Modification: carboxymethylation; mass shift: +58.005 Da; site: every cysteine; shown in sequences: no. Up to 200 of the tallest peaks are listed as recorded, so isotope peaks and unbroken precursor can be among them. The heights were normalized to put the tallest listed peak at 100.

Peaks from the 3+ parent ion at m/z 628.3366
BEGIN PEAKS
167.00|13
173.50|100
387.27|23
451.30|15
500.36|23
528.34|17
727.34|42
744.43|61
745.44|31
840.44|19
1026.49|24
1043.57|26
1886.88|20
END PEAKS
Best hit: EH[Oxidation]LLM[Oxidation]ALADLDELLVR, speculative
Neutral mass: 1881.988 Da
Fragment matches:
- 387.27: y3 +LVR
- 500.36: y4 +L
- 744.43: y6 +DE
- 1043.57: y9 +ADL
- 727.34: b6
- 840.44: b7 +L
- 1026.49: b9 +AD

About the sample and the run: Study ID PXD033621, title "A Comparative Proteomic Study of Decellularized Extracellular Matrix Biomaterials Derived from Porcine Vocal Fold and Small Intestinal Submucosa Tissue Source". Species: Sus scrofa. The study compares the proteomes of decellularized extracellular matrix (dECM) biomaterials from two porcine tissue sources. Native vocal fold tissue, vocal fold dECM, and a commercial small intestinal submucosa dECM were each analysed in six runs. Sample conditions: material: small intestinal submucosa; treatment: decellularized (commercial). Proteins were subjected to digestion with trypsin. Run on Orbitrap Fusion.